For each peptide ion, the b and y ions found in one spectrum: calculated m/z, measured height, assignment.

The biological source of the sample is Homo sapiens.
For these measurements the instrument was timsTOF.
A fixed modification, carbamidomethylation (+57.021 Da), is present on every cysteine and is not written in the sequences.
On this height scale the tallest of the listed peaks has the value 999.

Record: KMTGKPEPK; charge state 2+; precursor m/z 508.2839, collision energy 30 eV
655.377 = 999 = y6
361.190 = 946 = b3
756.425 = 862 = y7
470.261 = 694 = y4
598.356 = 673 = y5
546.307 = 610 = b5
244.166 = 558 = y2
887.466 = 442 = y8
772.402 = 105 = b7

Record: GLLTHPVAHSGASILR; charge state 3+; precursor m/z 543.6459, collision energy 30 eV
703.410 = 999 = y7
554.317 = 793 = y11^2
622.847 = 637 = y12^2
729.912 = 637 = y14^2
535.791 = 618 = b11^2
789.462 = 512 = b8
911.506 = 437 = y9
522.303 = 431 = b5
616.378 = 425 = y6
559.356 = 412 = y5
1010.574 = 387 = y10
385.245 = 381 = b4
488.319 = 356 = y4
673.370 = 356 = y13^2
619.356 = 343 = b6
1107.627 = 331 = y11
456.257 = 325 = y9^2
420.738 = 262 = y8^2
840.469 = 256 = y8
718.425 = 250 = b7
926.521 = 62 = b9

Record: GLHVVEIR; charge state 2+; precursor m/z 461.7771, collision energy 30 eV
615.382 = 999 = y5
516.314 = 805 = y4
417.246 = 527 = y3
308.172 = 511 = b3
752.441 = 426 = y6
288.203 = 403 = y2
506.309 = 298 = b5
635.351 = 147 = b6
407.240 = 101 = b4

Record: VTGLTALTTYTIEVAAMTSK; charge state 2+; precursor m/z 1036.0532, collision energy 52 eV
608.307 = 999 = y6
543.314 = 586 = b6
656.398 = 448 = b7
707.376 = 420 = y7
1122.604 = 358 = b11
1050.550 = 303 = y10
472.277 = 276 = b5
537.270 = 269 = y5
836.418 = 269 = y8
949.502 = 248 = y9
757.445 = 207 = b8
1213.613 = 179 = y11
1528.793 = 62 = y14